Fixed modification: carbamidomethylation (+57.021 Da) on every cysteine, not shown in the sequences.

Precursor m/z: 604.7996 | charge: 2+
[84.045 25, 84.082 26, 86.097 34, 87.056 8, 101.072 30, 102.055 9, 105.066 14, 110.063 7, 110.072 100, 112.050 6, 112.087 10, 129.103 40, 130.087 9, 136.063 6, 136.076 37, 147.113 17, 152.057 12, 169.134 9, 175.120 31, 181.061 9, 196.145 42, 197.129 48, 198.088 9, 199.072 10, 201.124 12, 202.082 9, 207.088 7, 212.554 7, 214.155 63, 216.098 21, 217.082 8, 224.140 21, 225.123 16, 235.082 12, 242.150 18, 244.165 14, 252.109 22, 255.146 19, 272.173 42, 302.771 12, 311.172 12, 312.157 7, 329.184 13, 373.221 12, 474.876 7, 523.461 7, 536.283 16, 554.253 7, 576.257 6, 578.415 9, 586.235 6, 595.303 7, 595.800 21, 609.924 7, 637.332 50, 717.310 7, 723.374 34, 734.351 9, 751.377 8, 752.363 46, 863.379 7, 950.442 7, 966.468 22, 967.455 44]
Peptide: QLSQN[+0.9840]TYTPR (98%)
Precursor mass error: +1.1 ppm | Intensity explained: 52% | Backbone bonds with an ion: 8 of 9
Assignments: 175.120 y1; 272.173 y2; 373.221 y3; 536.283 y4; 637.332 y5; 752.363 y6; 967.455 y8; 242.150 b2; 329.184 b3; 255.146 y2-NH3; 734.351 y6-H2O; 224.140 b2-H2O; 225.123 b2-NH3; 311.172 b3-H2O; 312.157 b3-NH3; 554.253 b5-H2O; 101.072 a1; 214.155 a2; 595.800 parent-H2O++; 198.088 int(SQ-H2O); 199.072 int(N[+0.9840]T-H2O); 201.124 int(LS); 216.098 int(SQ); 217.082 int(N[+0.9840]T); 84.045 immonium Q-NH3; 86.097 immonium L/I; 112.087 immonium R-NH3; 136.076 immonium Y

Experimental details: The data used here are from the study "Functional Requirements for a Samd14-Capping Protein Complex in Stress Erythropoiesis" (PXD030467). Experimental condition: organism: Mus musculus; material: G1E-ΔEnh cells, anti-HA pulldown. The instrument in this experiment was Q Exactive.